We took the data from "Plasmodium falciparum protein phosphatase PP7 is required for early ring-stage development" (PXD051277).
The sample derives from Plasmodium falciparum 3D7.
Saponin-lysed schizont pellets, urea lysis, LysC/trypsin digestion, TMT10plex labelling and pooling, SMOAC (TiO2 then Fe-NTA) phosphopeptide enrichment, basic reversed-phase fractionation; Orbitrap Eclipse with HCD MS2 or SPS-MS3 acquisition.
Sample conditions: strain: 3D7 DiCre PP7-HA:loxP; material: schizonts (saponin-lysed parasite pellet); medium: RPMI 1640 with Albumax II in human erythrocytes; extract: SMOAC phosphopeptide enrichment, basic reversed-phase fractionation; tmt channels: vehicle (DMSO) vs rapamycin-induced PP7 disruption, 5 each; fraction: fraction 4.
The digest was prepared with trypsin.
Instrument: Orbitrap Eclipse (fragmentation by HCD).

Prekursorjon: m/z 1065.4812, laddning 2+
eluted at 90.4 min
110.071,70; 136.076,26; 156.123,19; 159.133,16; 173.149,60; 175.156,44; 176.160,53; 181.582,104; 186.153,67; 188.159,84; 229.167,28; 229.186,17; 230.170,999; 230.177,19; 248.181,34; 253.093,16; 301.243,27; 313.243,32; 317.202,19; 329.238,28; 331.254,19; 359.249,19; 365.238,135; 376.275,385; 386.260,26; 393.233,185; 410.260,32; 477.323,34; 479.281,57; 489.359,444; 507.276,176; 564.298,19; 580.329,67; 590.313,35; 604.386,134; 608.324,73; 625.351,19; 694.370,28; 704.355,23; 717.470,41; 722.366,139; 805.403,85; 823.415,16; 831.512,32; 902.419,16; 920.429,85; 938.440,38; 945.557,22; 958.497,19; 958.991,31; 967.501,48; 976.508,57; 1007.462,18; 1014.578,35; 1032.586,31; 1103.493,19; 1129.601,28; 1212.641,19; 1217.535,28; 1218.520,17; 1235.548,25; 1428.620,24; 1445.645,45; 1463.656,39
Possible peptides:
1. (+229.16)-YNTNT(+79.97)DS(+79.97)NNIDIK(+229.16): 99%
Formula: C78[13C]8H140N20[15N]2O36P2
Calculated monoisotopic mass: 2128.9485 Da
Intensity explained: 70%
Protein: Monocarboxylate transporter, putative (PF3D7_0926400, C0H564)
Precursor neutral mass: 2128.948 Da
Peak labels:
136.08,immonium Y
230.17,cleaved tag
359.25,y1-NH3
365.24,a1
376.28,y1
393.23,b1
479.28,a2
489.36,y2
507.28,b2
580.33,a3
590.31,b3-H2O
604.39,y3
608.32,b3
694.37,a4
704.36,b4-H2O
717.47,y4
722.37,b4
805.40,b5-H3PO4
831.51,y5
920.43,b6-H3PO4
945.56,y6
1014.58,y7-H3PO4
1129.60,y8-H3PO4